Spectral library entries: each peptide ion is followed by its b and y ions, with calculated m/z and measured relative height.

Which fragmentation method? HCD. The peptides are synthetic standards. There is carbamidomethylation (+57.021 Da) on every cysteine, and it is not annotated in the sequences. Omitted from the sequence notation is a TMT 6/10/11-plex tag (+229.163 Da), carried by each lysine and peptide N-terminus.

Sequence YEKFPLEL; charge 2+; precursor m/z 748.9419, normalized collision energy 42
<513.805, 1000> b4++
<522.276, 740> b2
<393.234, 540> b1
<562.331, 270> b5++
<618.873, 250> b6++
<683.395, 140> b7++
<471.281, 130> y4
<879.534, 120> b3
<618.350, 80> y5
<261.145, 60> y2
<132.102, 50> y1
<975.608, 50> y6
<1026.602, 50> b4
<374.229, 30> y3
<488.307, 30> y6++
<1104.650, 30> y7

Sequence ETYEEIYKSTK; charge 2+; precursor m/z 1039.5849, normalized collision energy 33
<359.213, 1000> b1
<564.355, 830> y3
<881.409, 800> b5
<1084.677, 720> y5
<860.482, 710> y10++
<994.493, 620> b6
<752.366, 610> b4
<376.276, 570> y1
<921.613, 520> y4
<460.260, 490> b2
<1197.761, 370> y6
<599.384, 350> y6++
<663.905, 350> y7++
<477.323, 340> y2
<623.324, 340> b3
<757.911, 330> b8++
<1326.803, 320> y7
<1157.556, 280> b7
<801.427, 230> b9++
<542.842, 210> y5++
<1514.814, 210> b8
<1455.846, 200> y8
<851.951, 180> b10++
<1719.957, 180> y10
<1618.909, 160> y9
<809.958, 150> y9++
<728.427, 130> y8++
<1601.846, 80> b9

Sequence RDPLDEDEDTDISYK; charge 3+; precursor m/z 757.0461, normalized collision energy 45
<413.735, 1000> b5++
<376.276, 720> y1
<626.371, 680> y3
<535.769, 490> b7++
<501.298, 450> b2
<251.153, 440> b2++
<539.339, 370> y2
<826.462, 280> b5
<386.271, 260> b1
<657.804, 170> b9++
<739.455, 140> y4
<193.639, 130> b1++
<478.256, 130> b6++
<356.221, 110> b4++
<1070.532, 110> b7
<299.679, 80> b3++
<711.435, 70> b4
<600.291, 60> b8++
<854.482, 60> y5
<765.841, 50> b11++
<955.505, 50> b6
<598.351, 30> b3
<1314.601, 30> b9
<1530.676, 20> b11
<708.328, 10> b10++
<1199.574, 10> b8

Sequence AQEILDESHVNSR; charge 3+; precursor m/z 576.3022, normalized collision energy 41
<558.308, 1000> b3
<429.266, 380> b2
<475.262, 330> y4
<671.393, 330> b4
<376.194, 200> y3
<175.119, 180> y1
<301.207, 180> b1
<899.504, 160> b6
<699.353, 140> y6
<943.423, 140> y8
<306.664, 120> y5++
<612.321, 110> y5
<828.396, 100> y7
<262.151, 70> y2
<784.477, 70> b5
<1056.507, 60> y9
<1028.546, 40> b7
<350.180, 20> y6++
<1115.578, 20> b8
<528.757, 10> y9++
<1169.591, 10> y10

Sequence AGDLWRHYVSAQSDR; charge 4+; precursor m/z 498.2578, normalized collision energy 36
<533.293, 1000> b7++
<464.764, 520> b6++
<663.306, 460> y6
<614.825, 390> b8++
<473.256, 310> b3
<175.119, 290> y1
<377.178, 280> y3
<505.237, 260> y4
<576.274, 190> y5
<355.865, 90> b7+++
<472.252, 60> b10+++
<586.340, 60> b4
<707.875, 60> b10++
<290.146, 40> y2
<410.219, 40> b8+++
<762.374, 40> y7
<743.394, 30> b11++
<301.207, 20> b1
<772.419, 20> b5
<928.520, 20> b6
<253.122, 10> y4++
<358.229, 10> b2
<609.802, 10> y10++
<702.842, 10> y11++

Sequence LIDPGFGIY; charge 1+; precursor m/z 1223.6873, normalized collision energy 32
<571.365, 1000> b3
<343.254, 170> b1
<456.338, 140> b2
<929.529, 110> b7
<653.329, 90> y6
<872.508, 70> b6
<1042.613, 70> b8
<725.440, 60> b5
<668.418, 20> b4

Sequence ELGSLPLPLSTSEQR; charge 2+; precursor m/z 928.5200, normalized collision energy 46
<359.213, 1000> b1
<616.350, 810> b4
<529.318, 550> b3
<303.178, 420> y2
<729.434, 410> b5
<175.119, 400> y1
<472.297, 310> b2
<917.469, 130> y8
<1127.605, 110> y10
<519.252, 80> y4
<939.571, 80> b7
<707.332, 70> y6
<826.487, 70> b6
<432.220, 50> y3
<620.300, 50> y5
<820.416, 30> y7
<1030.553, 20> y9
<1240.690, 20> y11
<1384.743, 20> y13
<1497.827, 20> y14

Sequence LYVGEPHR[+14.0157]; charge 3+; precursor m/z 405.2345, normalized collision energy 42
<343.254, 1000> b1
<506.318, 720> b2
<189.135, 470> y1
<423.246, 370> y3
<326.194, 320> y2
<605.386, 120> b3
<212.127, 110> y3++
<662.407, 110> b4
<609.310, 80> y5
<163.600, 40> y2++
<552.289, 20> y4

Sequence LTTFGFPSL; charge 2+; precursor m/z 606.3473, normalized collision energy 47
<545.350, 1000> b3
<343.254, 960> b1
<749.440, 800> b5
<444.302, 660> b2
<692.418, 510> b4
<219.134, 500> y2
<316.187, 450> y3
<132.102, 120> y1
<896.508, 50> b6

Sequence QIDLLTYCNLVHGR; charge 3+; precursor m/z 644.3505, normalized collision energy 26
<699.424, 1000> b4
<812.508, 754> b5
<855.425, 754> y7
<369.199, 606> y3
<468.268, 558> y4
<913.556, 541> b6
<695.395, 492> y6
<560.272, 426> y9++
<1018.489, 426> y8
<232.140, 394> y2
<509.748, 394> y8++
<586.340, 394> b3
<1119.536, 394> y9
<850.456, 279> b12++
<175.119, 246> y1
<428.216, 229> y7++
<581.352, 213> y5
<1076.619, 180> b7
<878.966, 131> b13++
<616.814, 115> y10++
<1236.650, 66> b8
<185.103, 49> y3++
<291.180, 49> y5++
<348.201, 49> y6++
<358.229, 49> b1
<673.356, 49> y11++
<1562.845, 49> b11

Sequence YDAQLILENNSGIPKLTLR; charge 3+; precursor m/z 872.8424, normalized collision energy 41
<707.356, 1000> b4
<508.260, 650> b2
<820.440, 480> b5
<579.298, 390> b3
<175.119, 210> y1
<393.234, 130> b1
<933.524, 130> b6
<956.645, 130> y6
<288.203, 40> y2
<389.251, 40> y3
<478.826, 40> y6++
<502.335, 40> y4
<1046.608, 30> b7
<1126.751, 30> y8
<1213.783, 20> y9
<1327.826, 20> y10
<1441.869, 20> y11
<1570.911, 20> y12
<607.395, 10> y9++
<1683.995, 10> y13

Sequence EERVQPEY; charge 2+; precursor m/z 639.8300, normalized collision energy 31
<549.293, 1000> b7++
<408.177, 764> y3
<436.245, 663> b5++
<920.447, 438> y7
<871.484, 427> b5
<644.357, 169> b3
<359.213, 157> b1
<484.772, 135> b6++
<791.405, 135> y6
<743.425, 112> b4
<182.081, 90> y1
<488.255, 90> b2
<311.124, 56> y2

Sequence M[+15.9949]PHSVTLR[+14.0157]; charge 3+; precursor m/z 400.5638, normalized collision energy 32
<589.367, 1000> y5
<403.266, 410> y3
<502.335, 400> y4
<189.135, 260> y1
<377.206, 200> b1
<306.162, 170> b3++
<349.678, 110> b4++
<302.219, 80> y2
<412.243, 80> y7++
<363.716, 50> y6++
<726.426, 50> y6
<399.212, 20> b5++
<449.736, 20> b6++
<474.258, 20> b2
<611.317, 20> b3
<823.478, 20> y7